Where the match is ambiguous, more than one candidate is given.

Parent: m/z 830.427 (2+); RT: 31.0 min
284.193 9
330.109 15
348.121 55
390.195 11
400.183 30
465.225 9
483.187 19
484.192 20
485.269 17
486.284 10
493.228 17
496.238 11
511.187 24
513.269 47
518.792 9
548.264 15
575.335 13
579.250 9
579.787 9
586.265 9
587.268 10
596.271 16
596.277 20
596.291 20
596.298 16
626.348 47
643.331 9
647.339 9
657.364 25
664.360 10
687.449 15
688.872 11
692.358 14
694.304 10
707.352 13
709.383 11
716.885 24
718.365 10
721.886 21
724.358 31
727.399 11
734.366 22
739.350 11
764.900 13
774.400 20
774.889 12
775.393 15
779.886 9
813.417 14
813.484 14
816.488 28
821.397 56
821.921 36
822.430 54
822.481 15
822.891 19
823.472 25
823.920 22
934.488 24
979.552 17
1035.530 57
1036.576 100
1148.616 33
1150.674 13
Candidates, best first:
  MSEYLGYEVTALKR, good, 90%
Formula: C74H118N18O23S
Monoisotopic mass: 1658.8338 Da
Intensity explained: 26%
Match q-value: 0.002
Observed mass: 1658.839 Da
Order not shown by the fragments: S2-E3, V9-R14
Assignments: y6 at 687.449, y7 at 816.488, y8 at 979.552, y9 at 1036.576, y9++ at 518.792, y10++ at 575.335, y13++ at 764.900, b3 at 348.121, b4 at 511.187, b3-H2O at 330.109, b13-H2O++ at 734.366, a4 at 483.187, SEYL internal at 493.228

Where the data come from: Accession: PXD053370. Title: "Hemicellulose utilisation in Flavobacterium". The analysed material came from Flavobacterium sp. F52. Conditions of this sample: strain: DSM2064 (UW101); material: whole cells; medium: minimal A medium with xyloglucan. The protease used was trypsin. Spectrometer: Orbitrap Fusion.